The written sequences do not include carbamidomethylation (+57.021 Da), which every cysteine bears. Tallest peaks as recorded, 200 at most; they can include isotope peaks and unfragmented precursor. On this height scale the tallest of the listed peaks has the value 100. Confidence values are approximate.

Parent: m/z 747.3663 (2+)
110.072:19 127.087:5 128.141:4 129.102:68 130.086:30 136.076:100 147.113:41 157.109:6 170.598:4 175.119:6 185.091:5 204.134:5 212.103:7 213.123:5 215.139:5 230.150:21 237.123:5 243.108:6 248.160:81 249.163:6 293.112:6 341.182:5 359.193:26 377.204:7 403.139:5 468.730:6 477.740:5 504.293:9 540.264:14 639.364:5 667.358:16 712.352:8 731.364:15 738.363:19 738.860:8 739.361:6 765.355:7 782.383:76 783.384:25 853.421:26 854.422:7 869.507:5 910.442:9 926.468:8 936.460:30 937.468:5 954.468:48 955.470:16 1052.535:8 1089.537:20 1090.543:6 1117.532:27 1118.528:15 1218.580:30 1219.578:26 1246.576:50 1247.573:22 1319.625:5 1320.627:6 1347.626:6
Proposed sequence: RYALYDATYETK (99%)
Elemental formula: C68H100N16O22
Precursor error: -1.2 ppm
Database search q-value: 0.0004
Measured neutral mass: 1492.718 Da
Order taken from the database: R1-L4
Marked peaks: 147.11: y1 | 248.16: y2 | 377.20: y3 | 540.26: y4 | 712.35: y6 | 504.29: b4 | 667.36: b5 | 782.38: b6 | 853.42: b7 | 954.47: b8 | 477.74: b8++ | 1117.53: b9 | 1246.58: b10 | 1347.63: b11 | 129.10: y1-H2O | 130.09: y1-NH3 | 230.15: y2-H2O | 359.19: y3-H2O | 1319.63: y11-H2O | 765.36: b6-NH3 | 936.46: b8-H2O | 468.73: b8-H2O++ | 639.36: a5 | 926.47: a8 | 1089.54: a9 | 1218.58: a10 | 738.36: parent-H2O++ | 293.11: internal YE | 136.08: Y immonium | 249.16: y2 13C | 738.86: parent-H2O++ 13C | 739.36: parent-H2O++ 13C2 | 783.38: b6 13C | 854.42: b7 13C | 937.47: b8-H2O 13C | 955.47: b8 13C | 1090.54: a9 13C | 1118.53: b9 13C | 1219.58: a10 13C | 1247.57: b10 13C | 1320.63: y11-H2O 13C

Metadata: Taxon: Homo sapiens. Sample conditions: material: sputum. Protein cleavage by trypsin. Which instrument? Q Exactive HF.